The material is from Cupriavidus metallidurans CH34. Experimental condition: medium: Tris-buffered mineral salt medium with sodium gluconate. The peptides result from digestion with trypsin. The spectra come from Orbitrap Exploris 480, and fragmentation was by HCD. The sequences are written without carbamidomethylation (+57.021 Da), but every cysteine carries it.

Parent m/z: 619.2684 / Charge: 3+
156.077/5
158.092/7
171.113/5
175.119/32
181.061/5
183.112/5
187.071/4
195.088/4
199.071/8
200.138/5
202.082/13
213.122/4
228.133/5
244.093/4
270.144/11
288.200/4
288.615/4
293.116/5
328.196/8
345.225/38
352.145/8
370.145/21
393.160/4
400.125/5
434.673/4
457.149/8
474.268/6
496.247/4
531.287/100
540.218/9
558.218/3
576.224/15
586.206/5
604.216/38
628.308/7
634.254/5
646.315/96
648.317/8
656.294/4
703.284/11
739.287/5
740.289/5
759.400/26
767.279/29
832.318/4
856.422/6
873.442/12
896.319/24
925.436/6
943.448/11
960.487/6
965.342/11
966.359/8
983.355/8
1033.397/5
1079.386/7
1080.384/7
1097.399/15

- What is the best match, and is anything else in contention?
  M(+15.99)DHGFYESNLDGEGLR, probability 99%

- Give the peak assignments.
  y(1)-17 (158.092), int GL (171.113), y(1) (175.119), int GE (187.071), int HG (195.088), b(2)-64 (199.071), int NL-28 (200.138), int SN (202.082), int NL (228.133), int GEG (244.093), y(2) (288.200), y(3)-17 (328.196), y(3) (345.225), b(3) (400.125), b(4) (457.149), y(4) (474.268), y(5) (531.287), b(5)-64 (540.218), a(5) (576.224), b(5)-18 (586.206), b(5) (604.216), y(6)-18 (628.308), y(6) (646.315), b(6)-64 (703.284), a(6) (739.287), y(7) (759.400), b(6) (767.279), y(8)-17 (856.422), y(8) (873.442), b(7) (896.319), y(9)-17 (943.448), b(8)-18 (965.342), b(8) (983.355), b(9)-64 (1033.397), b(9)-18 (1079.386), b(9)-17 (1080.384), b(9) (1097.399)

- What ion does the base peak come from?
  The ion y(5) accounts for m/z 531.287: the last 5 residues (GEGLR), charge 1+.

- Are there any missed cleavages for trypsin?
  None present.

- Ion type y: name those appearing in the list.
  y1, y2, y3, y4, y5, y6, y7 and y8.

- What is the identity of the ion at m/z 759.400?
  m/z 759.400 is assigned as y(7), that is, the last 7 residues (LDGEGLR), charge 1+.